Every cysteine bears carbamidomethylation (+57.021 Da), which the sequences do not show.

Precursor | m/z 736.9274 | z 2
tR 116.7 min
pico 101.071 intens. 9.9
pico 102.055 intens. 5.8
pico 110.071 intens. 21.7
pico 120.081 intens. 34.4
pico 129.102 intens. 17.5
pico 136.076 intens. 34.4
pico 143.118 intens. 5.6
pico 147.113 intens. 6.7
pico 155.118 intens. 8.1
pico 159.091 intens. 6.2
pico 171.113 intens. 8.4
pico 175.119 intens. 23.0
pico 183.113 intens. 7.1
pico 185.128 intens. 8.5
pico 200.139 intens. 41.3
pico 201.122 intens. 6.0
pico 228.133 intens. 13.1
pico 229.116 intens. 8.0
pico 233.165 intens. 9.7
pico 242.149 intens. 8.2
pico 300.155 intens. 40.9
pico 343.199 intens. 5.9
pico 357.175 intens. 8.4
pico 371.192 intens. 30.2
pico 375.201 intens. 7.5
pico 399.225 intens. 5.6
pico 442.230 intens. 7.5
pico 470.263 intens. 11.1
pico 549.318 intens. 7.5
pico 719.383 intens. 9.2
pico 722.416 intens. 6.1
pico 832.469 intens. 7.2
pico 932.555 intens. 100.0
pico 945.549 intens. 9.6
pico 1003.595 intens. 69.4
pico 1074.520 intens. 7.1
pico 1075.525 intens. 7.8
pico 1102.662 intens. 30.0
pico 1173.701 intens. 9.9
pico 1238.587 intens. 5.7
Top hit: ADLAVAPLAITYVR (90%)
Modified residues: none
Formula: C68H113N17O19
Intensity explained: 61%
Bond coverage: 6 of 13
Protein: Glutamate receptor ionotropic, kainate 2 (Grik2, P39087)
Organism: Mus musculus
Precursor neutral mass: 1471.840 Da
Order not fixed by the main ion series: A1-L3, P7-L8, A9-V13
Fragment matches:
175.12	y1
722.42	y6
932.56	y8
1003.60	y9
1102.66	y10
1173.70	y11
300.16	b3
371.19	b4
470.26	b5
343.20	a4
143.12	internal AV-CO
171.11	internal AV
185.13	internal LA
201.12	internal DL-CO
229.12	internal DL
242.15	internal AVA
399.23	internal DLAV
136.08	Imm-Y

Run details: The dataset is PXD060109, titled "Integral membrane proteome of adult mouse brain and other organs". Biological source: Mus musculus. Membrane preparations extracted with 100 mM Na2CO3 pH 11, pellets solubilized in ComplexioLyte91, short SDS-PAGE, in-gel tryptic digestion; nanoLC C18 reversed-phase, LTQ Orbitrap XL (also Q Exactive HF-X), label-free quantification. Experimental condition: genotype: wild type; material: forebrain; extract: integral membrane fraction (carbonate-extracted); time: adult. Enzymatic digestion was performed using trypsin.